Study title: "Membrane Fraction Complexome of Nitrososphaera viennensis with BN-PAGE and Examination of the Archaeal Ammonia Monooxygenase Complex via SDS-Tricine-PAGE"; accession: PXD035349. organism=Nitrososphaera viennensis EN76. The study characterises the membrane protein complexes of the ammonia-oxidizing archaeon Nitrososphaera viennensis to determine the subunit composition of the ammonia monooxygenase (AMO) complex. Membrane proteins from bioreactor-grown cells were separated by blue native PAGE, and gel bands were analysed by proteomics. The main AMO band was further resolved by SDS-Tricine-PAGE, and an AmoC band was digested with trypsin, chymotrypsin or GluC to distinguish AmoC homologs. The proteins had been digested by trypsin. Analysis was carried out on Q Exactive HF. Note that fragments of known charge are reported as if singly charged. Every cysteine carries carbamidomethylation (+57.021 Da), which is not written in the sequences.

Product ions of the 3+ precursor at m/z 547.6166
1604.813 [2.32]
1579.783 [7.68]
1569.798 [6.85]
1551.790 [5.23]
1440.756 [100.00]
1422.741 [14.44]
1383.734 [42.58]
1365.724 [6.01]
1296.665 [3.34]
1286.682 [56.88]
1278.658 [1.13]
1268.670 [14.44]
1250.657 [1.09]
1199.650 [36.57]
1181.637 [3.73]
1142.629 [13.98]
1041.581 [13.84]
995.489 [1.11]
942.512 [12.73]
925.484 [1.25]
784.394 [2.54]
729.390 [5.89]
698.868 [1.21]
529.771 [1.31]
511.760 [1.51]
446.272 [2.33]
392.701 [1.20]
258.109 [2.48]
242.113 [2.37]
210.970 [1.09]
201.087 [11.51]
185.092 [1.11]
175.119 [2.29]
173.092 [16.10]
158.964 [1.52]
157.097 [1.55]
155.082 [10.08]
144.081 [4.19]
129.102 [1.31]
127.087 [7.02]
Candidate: AEGPSGTVGRPGEAISR - near certain, 99%
Modifications: none; Chemical formula: C67H113N23O25; Calculated mass: 1639.8278 Da; Mass error: +0.1 ppm; Bonds covered: 11 of 16; From protein: DUF1512 domain-containing protein (NVIE_007830, A0A060HP75); Position in protein: 261-277; Species: Nitrososphaera viennensis; Neutral mass: 1639.828 Da
Assignments:
127.087,internal GP-CO
129.102,internal VG-CO
155.082,internal GP
157.097,internal VG
173.092,a2
175.119,y1
185.092,internal PS
201.087,b2
242.113,internal GPS
258.109,b3
446.272,y4
729.390,y7
925.484,y9-NH3
942.512,y9
1041.581,y10
1142.629,y11
1181.637,y12-H2O
1199.650,y12
1268.670,y13-H2O
1286.682,y13
1365.724,y14-H2O
1383.734,y14
1422.741,y15-H2O
1440.756,y15
1551.790,y16-H2O
1569.798,y16